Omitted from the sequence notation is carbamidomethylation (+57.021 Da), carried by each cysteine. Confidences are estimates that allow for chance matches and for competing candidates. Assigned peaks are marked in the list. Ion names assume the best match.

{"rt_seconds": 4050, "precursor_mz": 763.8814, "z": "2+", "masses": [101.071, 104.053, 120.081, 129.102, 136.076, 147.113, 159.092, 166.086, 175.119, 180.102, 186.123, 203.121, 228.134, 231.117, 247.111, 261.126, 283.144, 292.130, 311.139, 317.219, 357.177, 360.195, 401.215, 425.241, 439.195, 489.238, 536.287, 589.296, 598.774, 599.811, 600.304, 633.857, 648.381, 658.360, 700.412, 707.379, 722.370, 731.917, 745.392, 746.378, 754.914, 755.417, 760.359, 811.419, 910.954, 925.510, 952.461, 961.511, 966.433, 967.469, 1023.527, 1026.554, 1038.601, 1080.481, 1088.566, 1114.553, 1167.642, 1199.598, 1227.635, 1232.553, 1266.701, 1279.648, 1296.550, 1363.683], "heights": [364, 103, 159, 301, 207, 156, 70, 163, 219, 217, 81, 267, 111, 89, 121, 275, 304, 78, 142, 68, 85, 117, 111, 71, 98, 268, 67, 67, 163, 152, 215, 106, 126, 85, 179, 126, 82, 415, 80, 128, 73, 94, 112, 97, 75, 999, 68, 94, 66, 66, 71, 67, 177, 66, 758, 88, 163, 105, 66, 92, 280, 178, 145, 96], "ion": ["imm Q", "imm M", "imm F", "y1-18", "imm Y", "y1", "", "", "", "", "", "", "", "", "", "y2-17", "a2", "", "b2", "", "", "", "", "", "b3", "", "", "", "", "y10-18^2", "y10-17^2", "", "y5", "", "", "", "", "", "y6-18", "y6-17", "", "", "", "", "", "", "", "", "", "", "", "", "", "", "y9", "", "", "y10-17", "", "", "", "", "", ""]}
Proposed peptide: FYQPDIDIEKMK (prob. 90%)
Formula: C70H107N15O21S
Theoretical neutral mass: 1525.7487 Da
Backbone bonds with an ion: 4 of 11
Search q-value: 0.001
Residues whose order the peaks leave open: F1-Y2, P4-D7, I8-M11
Likely co-fragmented peptide: IM[Oxidation]VELPGIKEPER [z=2] - y1 175.119, b3 360.195, y3 401.215, b4 489.238, y8 925.510, y9 1038.601, y10 1167.642, y11 1266.701

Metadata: The digesting enzyme was trypsin. Fragmentation by HCD; spectra measured on Orbitrap Exploris 480.